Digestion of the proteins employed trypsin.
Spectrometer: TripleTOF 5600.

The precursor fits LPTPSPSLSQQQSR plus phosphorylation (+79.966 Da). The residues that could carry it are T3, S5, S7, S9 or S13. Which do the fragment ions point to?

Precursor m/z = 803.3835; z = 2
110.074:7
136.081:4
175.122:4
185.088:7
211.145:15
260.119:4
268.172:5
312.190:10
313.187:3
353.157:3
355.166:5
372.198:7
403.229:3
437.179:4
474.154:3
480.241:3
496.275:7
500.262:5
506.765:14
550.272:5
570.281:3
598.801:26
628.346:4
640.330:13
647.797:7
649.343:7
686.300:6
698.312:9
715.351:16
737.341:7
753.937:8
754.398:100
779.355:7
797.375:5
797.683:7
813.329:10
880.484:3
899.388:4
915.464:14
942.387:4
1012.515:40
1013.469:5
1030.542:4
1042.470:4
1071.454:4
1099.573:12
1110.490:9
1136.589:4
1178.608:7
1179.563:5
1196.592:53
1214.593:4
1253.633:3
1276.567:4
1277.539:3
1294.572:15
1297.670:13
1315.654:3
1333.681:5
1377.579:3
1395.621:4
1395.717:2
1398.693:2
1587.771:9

Answer: S13 (LPTPSPSLSQQQS[+79.9663]R). S13, not S9, is consistent with b9 at 880.484 and b11 at 1136.589. Checked against y6 at 813.329, b9 at 880.484 and b11 at 1136.589: S13 fits, no fit for S7. The ion evidence from b5 at 496.275, y6 at 813.329 and y9 at 1110.490 matches a modified S13 and not a modification on S5.

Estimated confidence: 0.98
Peak annotations: 175.122 = y1; 211.145 = b2; 312.190 = b3; 372.198 = y3-H3PO4; 480.241 = PTPSP internal; 496.275 = b5; 500.262 = y4-H3PO4; 506.765 = y9-H3PO4 2+; 550.272 = y10-H3PO4 2+; 598.801 = y11-H3PO4 2+; 647.797 = y11 2+; 698.312 = y12 2+; 715.351 = y6-H3PO4; 754.398 = prec-H3PO4 2+; 813.329 = y6; 880.484 = b9; 915.464 = y8-H3PO4; 1012.515 = y9-H3PO4; 1110.490 = y9; 1136.589 = b11; 1196.592 = y11-H3PO4; 1276.567 = y11-H2O; 1277.539 = y11-NH3; 1294.572 = y11; 1333.681 = b13-H3PO4; 1395.621 = y12